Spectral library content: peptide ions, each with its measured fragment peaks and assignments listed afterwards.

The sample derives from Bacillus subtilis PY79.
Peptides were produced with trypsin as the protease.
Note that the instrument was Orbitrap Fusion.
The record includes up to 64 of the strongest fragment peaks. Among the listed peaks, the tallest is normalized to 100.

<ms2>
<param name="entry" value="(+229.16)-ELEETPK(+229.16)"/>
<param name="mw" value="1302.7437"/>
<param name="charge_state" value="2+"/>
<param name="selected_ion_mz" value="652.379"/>
<mz>110.072 136.076 176.160 188.160 230.171 243.134 248.181 259.265 298.177 315.204 316.201 317.259 331.219 358.230 359.214 376.277 432.234 441.239 444.303 457.299 472.298 473.330 487.272 489.361 530.352 556.367 573.346 574.378 586.341 600.357 601.341 603.405 604.352 620.324 630.369 657.379 685.410 701.369 702.389 703.420 718.431 730.384 772.406 787.410 803.437 813.422 814.450 815.413 831.432 832.458 833.489 909.464 928.491 945.547 946.502 1044.534 1056.581 1074.591 1081.512 1101.596 1127.617 1128.610 1145.623 1285.745</mz>
<intensity>6 2 5 5 32 1 1 100 1 5 3 2 11 3 24 12 1 4 4 2 10 43 1 2 2 1 5 10 3 1 19 6 1 3 4 1 2 6 7 7 2 29 19 7 9 4 2 2 20 8 1 7 1 8 3 1 1 6 3 5 4 10 54 6</intensity>
<ann>"" "" "" "" "tag ion" "" "" "" "" "" "" "" "a1" "" "b1" "y1" "" "" "a2" "" "b2" "y2" "" "" "" "y3-H2O" "a3" "y3" "" "" "b3" "" "" "" "" "" "y4-H2O" "" "a4" "y4" "" "b4" "" "" "a5" "b5-H2O" "y5-H2O" "" "b5" "y5" "" "" "b6" "y6" "" "" "" "" "" "" "" "" "" ""</ann>
</ms2>
P(correct): 99%

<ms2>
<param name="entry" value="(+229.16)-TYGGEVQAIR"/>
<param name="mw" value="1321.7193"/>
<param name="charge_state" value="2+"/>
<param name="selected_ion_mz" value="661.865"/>
<mz>101.071 110.071 136.076 156.077 158.092 175.119 176.160 188.160 228.134 230.170 239.154 248.181 259.265 271.177 288.203 299.172 303.223 313.259 326.183 331.218 342.214 376.276 388.232 407.157 424.220 437.215 450.256 460.289 461.218 475.345 487.178 494.282 537.314 551.305 573.376 586.368 608.325 638.410 640.363 652.865 653.357 656.372 665.381 695.347 709.374 737.368 806.378 808.441 829.456 836.435 853.465 936.497 947.443 964.495 965.482 992.519 1035.534 1076.553 1093.565 1120.583 1121.578 1147.579 1164.598 1322.730</mz>
<intensity>3 15 6 17 5 16 5 5 2 29 2 6 100 3 2 2 4 2 2 6 2 14 2 2 2 2 5 3 2 2 2 2 2 2 2 7 5 2 2 2 2 2 2 2 6 31 2 2 8 13 2 3 2 10 2 13 6 3 8 2 6 11 66 58</intensity>
<ann>"immonium Q" "" "immonium Y" "" "y1-NH3" "y1" "" "" "" "tag ion" "" "" "" "y2-NH3" "y2" "int(VQA)" "a1" "" "" "b1" "y3-NH3" "" "" "int(YGGE)" "" "" "" "" "" "" "" "b2" "" "b3" "" "y5" "b4" "" "" "precursor-H2O(2+)" "precursor-NH3(2+)" "" "" "" "a5" "b5" "" "a6" "y8" "b6" "" "a7" "" "b7" "" "y9" "b8" "" "" "" "" "" "" "precursor"</ann>
</ms2>
P(correct): 99%

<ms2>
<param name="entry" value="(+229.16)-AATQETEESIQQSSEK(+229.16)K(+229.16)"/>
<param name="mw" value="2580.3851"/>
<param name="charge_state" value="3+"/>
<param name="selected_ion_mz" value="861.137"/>
<mz>101.071 110.071 136.076 156.077 175.119 176.160 178.235 188.160 198.088 230.171 248.181 259.269 264.099 273.213 301.208 315.167 345.198 372.245 376.277 384.188 473.293 475.198 491.304 542.352 544.367 551.304 579.299 601.351 606.331 622.342 631.400 650.336 657.379 693.363 702.400 730.395 733.536 770.455 790.432 813.434 817.430 818.459 829.463 831.442 844.446 879.512 887.469 946.482 949.609 960.487 1001.545 1036.642 1089.527 1131.562 1151.808 1158.549 1164.696 1176.562 1275.740 1292.762 1499.784 2406.247 2423.266 2564.374</mz>
<intensity>3 3 4 6 6 5 3 3 3 32 3 100 3 5 6 5 9 5 21 3 5 3 7 3 5 2 5 6 4 5 2 15 4 2 2 8 5 2 3 4 2 15 18 7 9 2 2 2 4 7 2 8 6 2 2 5 5 6 3 5 7 9 14 5</intensity>
<ann>"immonium Q" "" "" "" "" "" "" "" "" "tag ion" "" "" "" "a1" "b1" "" "" "b2" "y1" "" "b3" "" "" "" "" "" "" "b4" "" "" "" "" "" "" "a5" "b5" "y2" "" "" "b6-H2O" "" "" "" "b6" "" "" "" "" "y4" "b7" "" "y5" "b8" "" "" "b9-H2O" "y6" "b9" "y7-NH3" "y7" "" "" "" ""</ann>
</ms2>
P(correct): 99%

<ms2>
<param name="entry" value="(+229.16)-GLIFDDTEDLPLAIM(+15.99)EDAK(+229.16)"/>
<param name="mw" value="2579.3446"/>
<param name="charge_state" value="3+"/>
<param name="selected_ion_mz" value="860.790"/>
<mz>102.055 120.081 136.076 157.134 159.092 175.119 178.232 180.102 183.150 201.124 211.145 213.088 217.082 230.171 245.078 259.268 282.182 287.192 328.115 346.126 367.271 372.282 375.236 376.277 395.266 400.277 447.314 475.346 485.367 490.265 513.362 523.346 562.342 622.414 660.431 673.375 691.385 693.381 747.398 774.422 775.453 838.421 877.464 879.459 887.506 890.485 930.458 951.506 958.543 973.523 991.534 993.522 1022.540 1071.627 1102.561 1120.575 1134.569 1168.681 1217.593 1221.628 1232.679 1235.604 1320.692 1348.686</mz>
<intensity>3 7 6 3 5 5 5 4 17 5 19 3 3 23 3 65 19 4 3 5 3 7 3 32 3 20 42 3 5 3 43 11 21 3 22 4 27 11 5 24 31 12 4 5 26 44 5 6 19 14 22 3 5 7 8 9 4 22 13 4 8 100 5 26</intensity>
<ann>"immonium E" "immonium F" "" "" "" "" "" "" "int(LP-CO)" "" "int(LP)" "" "int(DT)" "tag ion" "int(ED)" "" "int(PLA)" "b1" "int(DTE-H2O)" "int(DTE)" "" "a2" "" "y1" "int(LPLA)" "b2" "y2" "" "a3" "" "b3" "" "y3" "" "b4" "y4-H2O" "y4" "" "" "y5-CH4SO" "b5" "y5" "" "" "y6-CH4SO" "b6" "" "y6" "y7-CH4SO" "b7-H2O" "b7" "" "y7" "y8-CH4SO" "b8-H2O" "b8" "" "y9-CH4SO" "b9-H2O" "" "y9" "b9" "a10" "b10"</ann>
</ms2>
P(correct): 99%

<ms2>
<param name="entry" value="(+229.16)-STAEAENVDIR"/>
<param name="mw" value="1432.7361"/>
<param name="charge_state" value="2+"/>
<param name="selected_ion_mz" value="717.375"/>
<mz>102.055 110.071 116.071 136.076 157.109 158.093 175.119 176.160 178.235 188.160 201.124 212.103 230.171 244.093 248.182 259.266 269.126 271.178 276.168 288.204 298.116 301.245 304.163 311.219 316.127 317.204 329.240 376.278 386.205 418.252 419.192 433.299 489.290 565.810 588.332 590.339 605.385 616.345 618.334 630.336 643.393 647.443 674.406 687.420 689.373 699.398 700.386 743.455 775.456 790.419 804.574 816.426 818.416 904.468 932.460 1016.510 1031.524 1117.549 1130.619 1146.558 1190.711 1215.704 1258.613 1275.628</mz>
<intensity>2 4 2 2 2 6 31 4 7 5 2 3 29 2 3 100 2 8 3 53 5 3 11 3 3 4 3 8 2 5 3 2 6 2 3 3 2 3 12 2 3 3 22 4 9 3 11 2 3 3 5 3 10 2 9 2 2 2 2 12 2 8 3 13</intensity>
<ann>"immonium E" "" "" "" "y1-H2O" "y1-NH3" "y1" "" "" "" "" "" "tag ion" "" "" "" "" "y2-NH3" "" "y2" "" "" "" "" "" "b1" "" "" "y3-NH3" "b2" "" "" "b3" "" "" "a4" "" "y5" "b4" "" "" "" "" "" "b5" "" "" "" "" "a6" "" "y7" "b6" "a7" "b7" "y9" "b8" "y10" "" "b9" "" "" "" ""</ann>
</ms2>
P(correct): 99%

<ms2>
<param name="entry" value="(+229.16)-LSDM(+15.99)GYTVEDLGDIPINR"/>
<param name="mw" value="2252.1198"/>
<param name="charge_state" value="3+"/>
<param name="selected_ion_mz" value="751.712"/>
<mz>110.071 120.081 133.061 136.076 173.128 175.119 183.149 193.097 201.123 211.144 229.118 230.170 259.267 272.136 286.140 289.162 304.131 325.188 343.255 376.276 430.287 447.314 473.330 482.273 499.300 545.314 560.398 595.358 609.309 612.384 617.421 628.352 685.374 692.351 727.412 731.362 732.447 738.353 749.372 784.433 807.411 820.443 823.441 848.437 851.437 884.441 897.517 912.435 931.474 949.485 949.680 964.520 970.542 995.473 1002.547 1012.544 1013.485 1066.546 1112.551 1123.580 1141.587 1292.624 1356.619 2251.165</mz>
<intensity>9 9 6 73 16 21 11 6 19 8 9 42 100 12 9 6 14 9 10 43 7 25 8 23 78 45 7 7 10 89 11 8 19 41 16 6 16 36 63 56 12 27 7 16 37 23 27 31 32 24 9 29 10 49 10 16 37 12 6 7 21 13 8 10</intensity>
<ann>"" "" "" "immonium Y" "int(TV-CO)" "y1" "int(IP-CO)" "" "int(TV)" "int(IP)" "int(VE)" "tag ion" "" "y2-NH3" "int(DLG)" "y2" "" "int(PIN)" "b1" "" "b2" "" "" "y4-NH3" "y4" "b3" "" "y5-NH3" "" "y5" "" "b4-CH4SO" "b5-CH4SO" "b4" "y6" "b5-H2O" "" "" "b5" "y7" "" "" "" "b6-CH4SO" "" "a6" "y8" "b6" "" "b7-CH4SO" "" "" "" "b7-H2O" "" "y9" "b7" "" "b8" "y10-H2O" "y10" "b10-CH4SO" "b10" ""</ann>
</ms2>
P(correct): 99%